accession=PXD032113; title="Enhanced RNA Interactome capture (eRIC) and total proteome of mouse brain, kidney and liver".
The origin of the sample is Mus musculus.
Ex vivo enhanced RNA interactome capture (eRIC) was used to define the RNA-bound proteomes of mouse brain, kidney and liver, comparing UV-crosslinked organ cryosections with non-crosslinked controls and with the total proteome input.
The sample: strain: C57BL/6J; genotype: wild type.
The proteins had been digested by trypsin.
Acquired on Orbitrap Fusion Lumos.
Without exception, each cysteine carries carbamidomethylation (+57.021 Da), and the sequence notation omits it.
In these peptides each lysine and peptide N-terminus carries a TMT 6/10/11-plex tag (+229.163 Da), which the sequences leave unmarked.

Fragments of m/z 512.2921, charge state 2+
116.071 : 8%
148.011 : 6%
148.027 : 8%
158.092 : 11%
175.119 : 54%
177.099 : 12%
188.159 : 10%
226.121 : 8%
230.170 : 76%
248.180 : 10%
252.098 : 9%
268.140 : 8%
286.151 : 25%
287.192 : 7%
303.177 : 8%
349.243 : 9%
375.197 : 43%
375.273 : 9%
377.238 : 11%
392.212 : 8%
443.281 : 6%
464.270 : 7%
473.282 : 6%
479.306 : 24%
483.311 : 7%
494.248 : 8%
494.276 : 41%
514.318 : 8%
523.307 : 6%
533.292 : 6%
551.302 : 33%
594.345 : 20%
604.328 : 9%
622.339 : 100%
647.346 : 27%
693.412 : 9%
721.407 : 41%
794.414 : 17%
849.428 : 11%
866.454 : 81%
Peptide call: FSSAVQR (confidence 0.99)
Modifications: only the fixed ones
Formula: C42[13C]4H75N12[15N]O13
Precursor error: -1.5 ppm
Backbone bonds with an ion: 6 of 6
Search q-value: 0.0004
Taxon: Mus musculus
Observed mass: 1022.570 Da
Residues the ladder does not order: none
Assigned peaks:
| m/z | ion |
|---|---|
| 158.09 | y1-NH3+ |
| 175.12 | y1+ |
| 230.17 | intact tag |
| 286.15 | y2-NH3+ |
| 303.18 | y2+ |
| 349.24 | a1+ |
| 377.24 | b1+ |
| 464.27 | b2+ |
| 473.28 | y4+ |
| 523.31 | a3+ |
| 533.29 | b3-H2O+ |
| 551.30 | b3+ |
| 594.35 | a4+ |
| 604.33 | b4-H2O+ |
| 622.34 | b4+ |
| 647.35 | y6+ |
| 693.41 | a5+ |
| 721.41 | b5+ |